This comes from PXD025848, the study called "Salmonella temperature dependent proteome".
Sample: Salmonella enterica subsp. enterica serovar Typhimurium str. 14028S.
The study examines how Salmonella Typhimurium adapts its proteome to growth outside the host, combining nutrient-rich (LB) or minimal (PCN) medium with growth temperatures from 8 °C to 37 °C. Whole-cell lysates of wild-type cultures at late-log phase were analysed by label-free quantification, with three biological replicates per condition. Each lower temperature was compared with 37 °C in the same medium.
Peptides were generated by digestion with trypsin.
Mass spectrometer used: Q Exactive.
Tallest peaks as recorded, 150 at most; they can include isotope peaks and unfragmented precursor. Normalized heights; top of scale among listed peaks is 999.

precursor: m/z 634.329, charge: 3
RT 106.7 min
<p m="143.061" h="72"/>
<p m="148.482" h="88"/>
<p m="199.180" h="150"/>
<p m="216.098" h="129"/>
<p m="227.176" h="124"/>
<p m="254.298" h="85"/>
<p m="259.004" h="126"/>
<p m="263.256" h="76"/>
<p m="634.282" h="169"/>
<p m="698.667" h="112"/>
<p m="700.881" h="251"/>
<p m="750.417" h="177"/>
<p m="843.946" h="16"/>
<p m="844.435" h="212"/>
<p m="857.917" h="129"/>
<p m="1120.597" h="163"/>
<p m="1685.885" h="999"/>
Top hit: SQADVDTAQRLAEDILR
ID confidence: tentative
Other candidates: none found
Precursor neutral mass: 1899.965 Da
Fragment annotation: 700.881 [y12^2]; 750.417 [y13^2]; 1685.885 [y15]; 216.098 [b2]; 199.180 [internal IL-CO]; 227.176 [internal IL]